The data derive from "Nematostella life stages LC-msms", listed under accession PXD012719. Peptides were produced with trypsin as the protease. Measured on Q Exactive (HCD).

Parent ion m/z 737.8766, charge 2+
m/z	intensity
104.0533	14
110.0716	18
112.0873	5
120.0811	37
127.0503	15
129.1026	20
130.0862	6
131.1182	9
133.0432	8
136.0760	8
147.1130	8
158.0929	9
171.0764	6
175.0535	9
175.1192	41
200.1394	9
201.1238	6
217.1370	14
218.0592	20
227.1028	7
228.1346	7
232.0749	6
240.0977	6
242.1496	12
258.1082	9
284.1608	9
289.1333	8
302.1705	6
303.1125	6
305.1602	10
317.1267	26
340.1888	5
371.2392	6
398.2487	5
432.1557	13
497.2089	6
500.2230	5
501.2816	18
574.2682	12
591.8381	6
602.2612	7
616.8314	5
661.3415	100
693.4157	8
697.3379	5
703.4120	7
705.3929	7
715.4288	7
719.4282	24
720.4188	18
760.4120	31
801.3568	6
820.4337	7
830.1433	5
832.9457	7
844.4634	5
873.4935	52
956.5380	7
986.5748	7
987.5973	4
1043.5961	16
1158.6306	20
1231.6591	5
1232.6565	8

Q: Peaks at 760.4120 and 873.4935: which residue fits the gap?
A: Gap 113.0815: leucine or isoleucine (L/I), residue mass 113.0841.

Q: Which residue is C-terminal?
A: R, arginine.

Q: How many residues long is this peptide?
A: Residue count: 15.

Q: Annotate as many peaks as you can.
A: 175.1192 = y1 | 661.3415 = y7 | 760.4120 = y8 | 873.4935 = y9 | 986.5748 = y10 | 1043.5961 = y11 | 1158.6306 = y12 | 218.0592 = b2 | 317.1267 = b3 | 432.1557 = b4 | 602.2612 = b6 | 158.0929 = y1-NH3 | 697.3379 = b7-H2O | 133.0432 = a1 | 289.1333 = a3 | 574.2682 = a6 | 112.0873 = imm(R-NH3) | 120.0811 = imm(F)

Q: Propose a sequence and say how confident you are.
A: C(cam)GVDGILVPGGFGAR
Reliability: confident, 99%

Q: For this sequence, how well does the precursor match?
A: Theoretical m/z = 737.8772, thus error = -0.8 ppm.

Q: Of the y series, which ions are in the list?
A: y1, y7, y8, y9, y10, y11 and y12.

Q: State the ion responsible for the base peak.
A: That peak, m/z 661.3415, is y7: the last 7 residues (PGGFGAR), charge 1+.

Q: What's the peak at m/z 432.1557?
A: The peak at m/z 432.1557 comes from b4, that is, the first 4 residues (CGVD), charge 1+.